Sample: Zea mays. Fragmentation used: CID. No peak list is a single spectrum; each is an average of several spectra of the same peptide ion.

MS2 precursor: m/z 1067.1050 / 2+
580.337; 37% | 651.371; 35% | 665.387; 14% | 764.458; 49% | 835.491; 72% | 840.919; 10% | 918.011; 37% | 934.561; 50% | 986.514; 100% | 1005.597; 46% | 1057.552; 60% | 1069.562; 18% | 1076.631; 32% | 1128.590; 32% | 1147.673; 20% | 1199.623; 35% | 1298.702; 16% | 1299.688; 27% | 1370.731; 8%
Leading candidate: AGAVPALALAVAAAPTAAAESALR
How sure: 0.90
Modifications: none
Formula: C94H161N27O29
Monoisotopic mass: 2132.1954 Da
Explained intensity: 89%
Order not fixed by the main ion series: A1-V4, P5-L7, P15-R24
Explained peaks: 580.337 [b7], 651.371 [b8], 764.458 [b9], 835.491 [b10], 918.011 [y20++], 934.561 [b11], 986.514 [y10], 1005.597 [b12], 1057.552 [y11], 1076.631 [b13], 1128.590 [y12], 1147.673 [b14], 1199.623 [y13], 1298.702 [y14]